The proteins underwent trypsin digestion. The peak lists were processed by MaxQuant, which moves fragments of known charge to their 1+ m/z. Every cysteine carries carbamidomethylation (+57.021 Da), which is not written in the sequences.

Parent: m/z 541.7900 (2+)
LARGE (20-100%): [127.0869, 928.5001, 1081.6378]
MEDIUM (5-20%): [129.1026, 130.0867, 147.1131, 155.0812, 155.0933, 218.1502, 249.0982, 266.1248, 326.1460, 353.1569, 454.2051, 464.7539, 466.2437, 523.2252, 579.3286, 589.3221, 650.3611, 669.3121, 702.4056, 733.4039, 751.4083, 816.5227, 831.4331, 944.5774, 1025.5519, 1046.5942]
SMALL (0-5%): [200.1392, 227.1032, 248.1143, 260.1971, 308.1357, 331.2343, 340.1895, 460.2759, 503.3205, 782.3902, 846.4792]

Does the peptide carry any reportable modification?
No.

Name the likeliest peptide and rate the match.
1) GPPEIEAELK, 99%

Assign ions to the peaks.
y(8) 928.5001
a(2) 127.0869
b(2) 155.0812
y(1) 147.1131
PEIEAE internal 669.3121
y(6) 702.4056
y(1)-18 129.1026
y(9) 1025.5519
y(1)-17 130.0867
y(5) 589.3221
y(8)^2 464.7539
y(4) 460.2759
PE internal 227.1032
PEI internal 340.1895
y(2) 260.1971

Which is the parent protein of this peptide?
Small ribosomal subunit protein mS29 (LOC113496668, A0A7E5VUE2, Trichoplusia ni), residues 345 to 354.

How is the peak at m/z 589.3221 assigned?
The ion y(5) accounts for m/z 589.3221: the last 5 residues (EAELK), charge 1+.

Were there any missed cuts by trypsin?
Missed sites: 0.

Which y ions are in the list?
y1, y2, y4, y5, y6, y8 and y9.